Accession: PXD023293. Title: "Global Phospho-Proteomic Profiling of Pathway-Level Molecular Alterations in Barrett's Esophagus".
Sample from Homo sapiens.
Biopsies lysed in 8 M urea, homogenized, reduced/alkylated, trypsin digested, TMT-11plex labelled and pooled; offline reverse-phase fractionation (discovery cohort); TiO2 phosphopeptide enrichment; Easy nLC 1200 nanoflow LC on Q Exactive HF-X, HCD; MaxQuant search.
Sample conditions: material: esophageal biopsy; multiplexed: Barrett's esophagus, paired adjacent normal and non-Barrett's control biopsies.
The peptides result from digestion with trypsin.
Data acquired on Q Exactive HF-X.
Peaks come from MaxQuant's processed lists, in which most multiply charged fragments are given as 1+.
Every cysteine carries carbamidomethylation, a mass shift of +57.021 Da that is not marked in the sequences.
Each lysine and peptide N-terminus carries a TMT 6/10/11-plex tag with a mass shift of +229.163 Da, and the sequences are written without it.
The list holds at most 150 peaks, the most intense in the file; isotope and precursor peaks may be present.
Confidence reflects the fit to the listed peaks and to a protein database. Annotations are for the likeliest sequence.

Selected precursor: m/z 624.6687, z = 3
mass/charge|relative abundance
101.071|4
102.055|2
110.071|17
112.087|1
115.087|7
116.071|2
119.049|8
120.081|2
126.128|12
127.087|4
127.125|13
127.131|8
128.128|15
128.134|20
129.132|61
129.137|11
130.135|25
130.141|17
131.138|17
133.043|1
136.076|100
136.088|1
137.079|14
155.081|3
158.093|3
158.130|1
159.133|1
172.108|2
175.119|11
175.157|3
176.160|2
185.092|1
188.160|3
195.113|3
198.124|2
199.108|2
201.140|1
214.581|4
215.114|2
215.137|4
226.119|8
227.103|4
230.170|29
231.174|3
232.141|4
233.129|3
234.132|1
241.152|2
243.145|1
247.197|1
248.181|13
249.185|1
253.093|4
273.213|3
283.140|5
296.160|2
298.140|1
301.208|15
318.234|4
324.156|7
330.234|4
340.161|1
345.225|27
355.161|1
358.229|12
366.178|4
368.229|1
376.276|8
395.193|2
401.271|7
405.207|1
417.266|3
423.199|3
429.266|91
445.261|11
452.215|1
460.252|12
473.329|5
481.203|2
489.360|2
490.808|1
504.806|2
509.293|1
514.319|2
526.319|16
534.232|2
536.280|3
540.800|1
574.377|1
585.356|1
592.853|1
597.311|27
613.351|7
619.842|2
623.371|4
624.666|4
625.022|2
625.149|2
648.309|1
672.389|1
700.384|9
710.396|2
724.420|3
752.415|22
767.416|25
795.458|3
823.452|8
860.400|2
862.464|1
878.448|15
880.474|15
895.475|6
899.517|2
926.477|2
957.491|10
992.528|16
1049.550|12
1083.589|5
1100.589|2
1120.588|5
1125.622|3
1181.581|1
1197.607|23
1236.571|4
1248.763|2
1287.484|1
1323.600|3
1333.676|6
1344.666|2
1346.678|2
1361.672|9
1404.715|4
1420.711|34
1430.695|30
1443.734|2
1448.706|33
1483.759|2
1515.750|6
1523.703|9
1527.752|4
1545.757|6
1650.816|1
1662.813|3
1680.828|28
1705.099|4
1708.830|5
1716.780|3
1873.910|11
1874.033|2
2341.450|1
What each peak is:
  101.071 Imm-Q
  102.055 Imm-E
  110.071 Imm-H
  112.087 Imm-R-NH3
  126.128 reporter
  127.087 GP-CO internal
  127.125 reporter
  127.131 reporter
  128.128 reporter
  128.134 reporter
  129.132 reporter
  129.137 reporter
  130.135 reporter
  130.141 reporter
  131.138 reporter
  155.081 GP internal
  158.093 y1-NH3
  175.119 y1
  195.113 PP internal
  198.124 QP-CO internal
  199.108 PE-CO internal
  215.114 y2-NH3
  226.119 QP internal
  227.103 PE internal
  230.170 tag ion
  231.174 tag ion iso1
  232.141 y2
  253.093 HD internal
  273.213 a1
  283.140 GPQ internal
  298.140 PEA internal
  301.208 b1
  324.156 PPE internal
  340.161 GPQG internal
  345.225 y3
  355.161 PEAG internal
  366.178 LHD internal
  395.193 PPEA internal
  401.271 a2
  423.199 GLHD internal
  429.266 b2
  452.215 QPPE internal
  460.252 y4
  509.293 b3-NH3
  526.319 b3
  597.311 y5
  624.666 precursor+++
  648.309 PQGLHD internal
  710.396 y6
  724.420 a5
  752.415 b5
  767.416 y7
  795.458 a6
  823.452 b6
  862.464 b7-H2O
  878.448 y8-NH3
  880.474 b7
  895.475 y8
  992.528 y9
  1049.550 y10
  1120.588 y11
  1346.678 y13
  1443.734 y14
Top hit: AQPPEAGPQGLHDLGR [99%]
Molecular formula: C78[13C]4H131N24[15N]O25
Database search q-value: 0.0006
Source protein: Extended synaptotagmin-2 (ESYT2, A0FGR8)
Residues: 720-735
Species: Homo sapiens
Neutral mass: 1870.984 Da
Order taken from the database: P4-E5